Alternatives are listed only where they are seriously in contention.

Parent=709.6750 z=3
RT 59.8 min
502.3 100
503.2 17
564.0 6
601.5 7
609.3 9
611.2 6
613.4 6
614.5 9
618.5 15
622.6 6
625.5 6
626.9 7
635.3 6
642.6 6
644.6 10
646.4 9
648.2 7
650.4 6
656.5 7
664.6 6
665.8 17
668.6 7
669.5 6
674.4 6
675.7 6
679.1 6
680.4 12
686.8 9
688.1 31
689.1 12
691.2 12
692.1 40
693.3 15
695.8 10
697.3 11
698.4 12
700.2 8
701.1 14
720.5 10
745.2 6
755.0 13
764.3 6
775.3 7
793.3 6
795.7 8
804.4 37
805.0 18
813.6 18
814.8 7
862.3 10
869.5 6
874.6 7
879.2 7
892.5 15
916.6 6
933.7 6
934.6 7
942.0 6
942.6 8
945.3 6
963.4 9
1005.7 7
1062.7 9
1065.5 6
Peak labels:
m/z 502.3: y4
m/z 688.1: y6 +SV
m/z 1065.5: y9 +DDM[+15.9949]
m/z 618.5: y11²⁺ +AV
m/z 692.1: b7
m/z 793.3: b8 +T
m/z 892.5: b9 +V
m/z 963.4: b10 +A
m/z 1062.7: b11 +V
m/z 720.5: b14²⁺ +DDM[+15.9949]
m/z 813.6: b16²⁺ +SV
m/z 862.3: b17²⁺ +P
m/z 609.3: y11-H2O²⁺
m/z 755.0: b15-H2O²⁺
m/z 804.4: b16-H2O²⁺
m/z 503.2: y4 iso1
m/z 689.1: y6 iso1
Peptide matches: {"YSTLGGITVAVDDM[+15.9949]SVPEEK": "probable, 90%"}
Modified residues: oxidation on M14
Chemical formula: C91H147N21O35S
Explained intensity: 49%
Bonds covered: 8 of 19
Neutral mass: 2126.003 Da

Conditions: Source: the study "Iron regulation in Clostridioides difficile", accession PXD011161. Material from Clostridioides difficile 050-P50-2011 was analysed. The study examines how Clostridioides difficile adapts to iron limitation and what role the ferric uptake regulator Fur plays, using transcriptomics, proteomics and metabolomics. Wild type and a fur mutant were grown in minimal medium with low (0.2 µM) or high (15 µM) iron and harvested in exponential phase. Cells lysed by sonication in urea/thiourea/CHAPS buffer, acetone precipitation, SDS-PAGE with lanes cut into 10 slices, in-gel trypsin digestion; nanoLC (self-packed C18, 80 min acetic acid/acetonitrile gradient) on an Orbitrap Elite. Sample details: material: cells (cytoplasmic proteome); genotype: wild type; treatment: low iron; dose: 0.2 µM iron; time: exponential growth phase; medium: Clostridium difficile minimal medium (CDMM). Proteins were cut into peptides with trypsin. Mass spectrometer: LTQ Orbitrap Elite. Fragmentation method: CID. Fragment m/z values are accurate only to about 0.5.